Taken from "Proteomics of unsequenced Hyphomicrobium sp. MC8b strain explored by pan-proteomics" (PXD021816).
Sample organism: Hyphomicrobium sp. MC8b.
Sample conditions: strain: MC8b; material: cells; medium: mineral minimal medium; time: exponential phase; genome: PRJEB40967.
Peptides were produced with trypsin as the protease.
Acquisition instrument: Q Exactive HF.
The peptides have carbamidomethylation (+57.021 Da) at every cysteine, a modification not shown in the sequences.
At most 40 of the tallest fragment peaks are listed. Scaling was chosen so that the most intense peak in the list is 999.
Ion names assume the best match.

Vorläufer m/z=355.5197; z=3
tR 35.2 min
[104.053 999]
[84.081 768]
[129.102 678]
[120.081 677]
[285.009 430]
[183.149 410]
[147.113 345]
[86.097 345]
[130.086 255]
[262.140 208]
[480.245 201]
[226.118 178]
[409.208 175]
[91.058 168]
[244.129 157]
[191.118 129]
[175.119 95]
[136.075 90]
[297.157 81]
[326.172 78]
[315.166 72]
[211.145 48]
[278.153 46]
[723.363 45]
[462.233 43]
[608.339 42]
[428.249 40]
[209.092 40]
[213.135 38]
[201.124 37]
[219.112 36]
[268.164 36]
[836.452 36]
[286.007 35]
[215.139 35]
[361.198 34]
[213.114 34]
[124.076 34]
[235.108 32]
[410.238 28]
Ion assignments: y1 +K at 147.11, y2 +D at 262.14, y3 +F at 409.21, y4 +A at 480.25, y5 +K at 608.34, y6 +D at 723.36, y7 +L at 836.45, y1-H2O at 129.10, y1-NH3 at 130.09, y2-H2O at 244.13, y4-H2O at 462.23, internal-PL-CO at 183.15, internal-AF-CO at 191.12, internal-PL at 211.15, internal-AF at 219.11, internal-DKA at 315.17, internal-PLD at 326.17, internal-LDKA at 428.25, immonium K-NH3 at 84.08, immonium L/I at 86.10, immonium M at 104.05, immonium F at 120.08
Sequence: MPLDKAFDK
ID confidence: firm
Precursor error: +0.1 ppm; Explained intensity: 80%; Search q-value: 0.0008; Precursor neutral mass: 1063.537 Da; Order not shown by the fragments: M1-P2